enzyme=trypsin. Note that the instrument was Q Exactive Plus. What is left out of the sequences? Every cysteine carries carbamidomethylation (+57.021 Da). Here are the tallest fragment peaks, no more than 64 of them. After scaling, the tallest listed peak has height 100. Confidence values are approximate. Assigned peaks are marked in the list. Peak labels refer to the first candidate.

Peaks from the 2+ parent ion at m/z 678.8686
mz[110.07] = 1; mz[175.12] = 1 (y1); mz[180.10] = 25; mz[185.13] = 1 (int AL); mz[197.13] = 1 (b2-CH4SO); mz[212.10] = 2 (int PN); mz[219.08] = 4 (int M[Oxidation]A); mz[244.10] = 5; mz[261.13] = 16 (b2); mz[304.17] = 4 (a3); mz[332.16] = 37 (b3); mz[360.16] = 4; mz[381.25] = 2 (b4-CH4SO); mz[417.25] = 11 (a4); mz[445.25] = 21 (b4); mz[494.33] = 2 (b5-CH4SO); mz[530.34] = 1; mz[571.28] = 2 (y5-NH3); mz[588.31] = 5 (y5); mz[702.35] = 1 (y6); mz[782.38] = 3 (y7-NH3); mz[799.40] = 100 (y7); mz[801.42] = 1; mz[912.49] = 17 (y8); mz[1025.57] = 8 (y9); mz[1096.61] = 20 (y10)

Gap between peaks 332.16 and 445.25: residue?
Here the gap is 113.09, a match for leucine or isoleucine (L/I) with its residue mass of 113.08.

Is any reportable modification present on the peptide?
Yes, report oxidation on M2.

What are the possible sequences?
LM[Oxidation]ALIPNPSTQR (firm)

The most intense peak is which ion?
The peak at m/z 799.40 comes from y7, that is, the last 7 residues (PNPSTQR), charge 1+.